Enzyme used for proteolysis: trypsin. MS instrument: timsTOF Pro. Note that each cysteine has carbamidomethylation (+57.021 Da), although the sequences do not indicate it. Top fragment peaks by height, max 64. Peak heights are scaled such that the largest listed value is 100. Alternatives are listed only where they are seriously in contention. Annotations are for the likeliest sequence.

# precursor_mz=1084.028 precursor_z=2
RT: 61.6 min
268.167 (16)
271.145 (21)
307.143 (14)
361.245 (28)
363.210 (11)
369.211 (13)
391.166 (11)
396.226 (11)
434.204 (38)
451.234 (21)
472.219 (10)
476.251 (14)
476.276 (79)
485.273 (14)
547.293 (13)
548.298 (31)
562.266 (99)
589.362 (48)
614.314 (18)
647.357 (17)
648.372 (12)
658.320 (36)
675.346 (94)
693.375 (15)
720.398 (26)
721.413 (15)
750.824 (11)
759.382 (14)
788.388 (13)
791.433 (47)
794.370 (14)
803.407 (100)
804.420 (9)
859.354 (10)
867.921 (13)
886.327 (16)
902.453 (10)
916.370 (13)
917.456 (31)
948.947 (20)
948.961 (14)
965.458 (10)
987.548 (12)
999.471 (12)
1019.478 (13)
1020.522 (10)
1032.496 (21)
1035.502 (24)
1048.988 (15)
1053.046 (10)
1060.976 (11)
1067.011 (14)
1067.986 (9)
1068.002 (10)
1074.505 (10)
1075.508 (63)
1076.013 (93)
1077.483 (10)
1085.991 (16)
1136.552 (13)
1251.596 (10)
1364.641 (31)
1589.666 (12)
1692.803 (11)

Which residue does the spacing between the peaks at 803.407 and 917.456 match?
The peaks are 114.049 apart, matching asparagine (N) with residue mass 114.043.

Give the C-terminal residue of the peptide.
K, lysine.

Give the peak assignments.
271.15 is b(3) | 361.25 is y(3) | 434.20 is b(4) | 476.25 is int(AYQL) | 476.28 is y(4) | 562.27 is b(5) | 589.36 is y(5) | 647.36 is a(6) | 658.32 is b(6)-NH3 | 675.35 is b(6) | 720.40 is y(6) | 791.43 is y(7) | 803.41 is b(7) | 902.45 is y(8)-H2O | 917.46 is b(8) | 948.96 is y(16)++ | 1035.50 is y(9) | 1075.51 is precursor-NH3++ | 1076.01 is precursor-NH3++ 13C | 1136.55 is y(10) | 1364.64 is y(12)

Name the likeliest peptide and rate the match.
AQAYQLQNNTDEAMIDLTK - very strong

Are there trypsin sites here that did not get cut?
It has none.